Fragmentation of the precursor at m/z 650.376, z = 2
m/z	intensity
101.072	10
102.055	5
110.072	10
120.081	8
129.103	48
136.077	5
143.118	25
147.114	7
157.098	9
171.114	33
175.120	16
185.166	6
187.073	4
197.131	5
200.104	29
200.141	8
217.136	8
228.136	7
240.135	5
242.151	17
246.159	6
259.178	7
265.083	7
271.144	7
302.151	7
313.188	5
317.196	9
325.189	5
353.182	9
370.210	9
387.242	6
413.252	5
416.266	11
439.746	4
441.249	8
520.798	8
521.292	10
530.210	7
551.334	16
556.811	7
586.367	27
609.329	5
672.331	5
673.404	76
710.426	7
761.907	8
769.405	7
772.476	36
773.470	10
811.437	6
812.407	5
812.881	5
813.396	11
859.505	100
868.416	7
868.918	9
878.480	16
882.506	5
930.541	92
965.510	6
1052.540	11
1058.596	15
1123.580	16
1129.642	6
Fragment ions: 101.07 [immonium Q] | 143.12 [a2] | 171.11 [b2] | 175.12 [y1] | 200.10 [internal AQ] | 242.15 [b3] | 246.16 [y2] | 271.14 [internal AQA] | 313.19 [internal LAQ] | 317.20 [y3] | 353.18 [b4-NH3] | 370.21 [b4] | 413.25 [a5] | 416.27 [y4] | 441.25 [b5] | 520.80 [y11-H2O++] | 521.29 [y11-NH3++] | 556.81 [y12-NH3++] | 586.37 [y6] | 673.40 [y7] | 772.48 [y8] | 859.51 [y9] | 930.54 [y10] | 1058.60 [y11] | 1129.64 [y12]
Proposed peptides:
1. GLAQASVSGIVAAR (99%)
Modified residues: none | Formula: C55H98N18O18 | Calculated mass: 1298.7306 Da | Bond coverage: 11 of 13 | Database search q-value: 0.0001 | Source protein: FAD-dependent protein C-terminal domain-containing protein (SAMN02745219_00819, A0A1M6D481) | Location: 443-456 | Measured neutral mass: 1298.737 Da

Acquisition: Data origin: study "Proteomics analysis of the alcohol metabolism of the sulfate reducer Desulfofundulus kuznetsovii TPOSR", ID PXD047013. This sample is of Desulfofundulus sp. TPOSR origin. The protease here was trypsin. MS instrument: Orbitrap Exploris 480 | fragmentation: HCD.